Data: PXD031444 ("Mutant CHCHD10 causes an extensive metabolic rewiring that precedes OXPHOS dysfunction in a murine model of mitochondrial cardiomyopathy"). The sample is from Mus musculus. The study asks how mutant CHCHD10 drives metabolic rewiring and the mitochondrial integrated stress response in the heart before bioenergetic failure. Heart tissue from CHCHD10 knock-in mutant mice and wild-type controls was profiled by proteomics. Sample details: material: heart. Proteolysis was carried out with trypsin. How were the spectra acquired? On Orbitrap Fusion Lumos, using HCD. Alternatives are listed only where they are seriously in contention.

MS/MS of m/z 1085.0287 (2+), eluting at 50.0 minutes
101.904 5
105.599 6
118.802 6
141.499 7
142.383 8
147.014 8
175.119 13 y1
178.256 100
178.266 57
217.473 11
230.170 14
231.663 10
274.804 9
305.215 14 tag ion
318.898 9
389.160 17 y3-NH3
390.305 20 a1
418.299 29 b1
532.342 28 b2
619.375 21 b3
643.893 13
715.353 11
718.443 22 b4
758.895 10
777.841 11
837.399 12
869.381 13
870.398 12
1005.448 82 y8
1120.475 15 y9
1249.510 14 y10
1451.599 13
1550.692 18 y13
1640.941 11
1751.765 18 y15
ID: [+304.2071]-LNSVTTEDTATYYC[+57.0215]AR (prob. 0.99)
Mods: a TMTpro tag on the N-terminus and carbamidomethylation on C14; Formula: C86[13C]7H146N22[15N]2O33S; Calculated monoisotopic mass: 2168.0380 Da; Mass error: +2.2 ppm; Cleavages seen: 8 of 15; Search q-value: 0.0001; Stretches of unproven order: T9-A15